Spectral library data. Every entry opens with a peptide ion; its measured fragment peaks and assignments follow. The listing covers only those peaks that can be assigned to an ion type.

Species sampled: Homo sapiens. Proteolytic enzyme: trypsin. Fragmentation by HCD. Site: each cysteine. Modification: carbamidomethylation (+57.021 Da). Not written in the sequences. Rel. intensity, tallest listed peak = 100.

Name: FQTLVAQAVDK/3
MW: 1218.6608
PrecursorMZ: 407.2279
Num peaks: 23
120.0809 70 immonium F
129.1023 63 y1-18
130.0861 32 y1-17
147.1127 53 y1
200.1025 33 internal AQ
244.1288 16 y2-18
259.1081 14 b2-17
262.1394 100 y2
271.1406 20 internal AQA
271.6499 18 y5-18^2
276.1337 26 b2
296.1965 20 internal TLV-18
314.2067 13 internal TLV
359.1692 22 b3-18
361.2076 42 y3
432.2455 92 y4
472.2546 62 b4-18
490.2650 13 b4
542.2925 16 y5-18
560.3047 20 y5
571.3253 47 b5-18
589.3336 19 b5
631.3400 49 y6
Certainty: 99%

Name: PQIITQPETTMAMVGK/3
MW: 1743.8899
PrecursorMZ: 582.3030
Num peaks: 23
129.1021 63 y1-18
130.0861 21 y1-17
147.1122 33 y1
199.1075 35 internal PE-28
204.1339 44 y2
215.1383 16 internal IT
226.1181 98 b2
227.1021 59 internal PE
303.2018 23 y3
339.2016 100 b3
434.2408 20 y4
452.2868 51 b4
505.2821 30 y5
523.7546 20 y10-18^2
524.2558 25 y10-18^2 iso1
532.7589 30 y10^2
535.3243 35 b5-18
636.3196 29 y6
663.3760 20 b6-18
681.3915 54 b6
737.3724 32 y7
838.4128 72 y8
1064.5151 37 y10
Certainty: 99%

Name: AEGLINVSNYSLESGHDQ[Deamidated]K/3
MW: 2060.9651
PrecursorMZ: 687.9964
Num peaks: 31
136.0759 8 immonium Y
173.0922 77 a2
186.1236 17 internal NV-28
201.0871 83 b2
214.1187 13 internal NV
228.1344 23 internal IN
258.1088 100 b3
258.1447 22 y2-18
276.1550 32 y2
284.1974 10 internal GLI
300.1553 9 internal EGL
327.2038 7 internal INV
343.1977 72 a4
371.1927 48 b4
391.1830 14 y3
456.2822 18 a5
484.2766 13 b5
585.2628 16 y5
672.2951 37 y6
683.3021 12 y12^2
732.8383 8 y13^2
783.3345 7 y7-18
789.8565 22 y14^2
801.3373 29 y7
846.3970 17 y15^2
914.4217 19 y8
931.4520 15 y17^2
1001.4539 38 y9
1164.5215 16 y10
1278.5601 10 y11
1365.5944 28 y12
Certainty: 99%

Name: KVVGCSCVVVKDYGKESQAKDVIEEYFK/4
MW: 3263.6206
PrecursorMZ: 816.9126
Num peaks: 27
120.0810 17 immonium F
129.1023 100 y1-18
130.0863 8 y1-17
133.0431 6 immonium C(cam)
136.0756 33 immonium Y
147.1127 13 y1
186.1234 4 internal GK
210.1598 3 b2-18
211.1438 4 b2-17
228.1705 7 b2
294.1811 12 y2
327.2389 4 b3
457.2437 7 y3
586.2849 6 y4
715.3289 6 y5
791.3542 4 b7
828.4077 5 y6
890.4194 8 b8
927.4803 4 y7
967.4808 4 y16^2
989.4878 6 b9
1024.9934 4 y17^2
1042.5088 7 y8
1088.5586 3 b10
1138.5747 3 y19^2
1170.6084 4 y9
1241.6360 3 y10
Certainty: 99%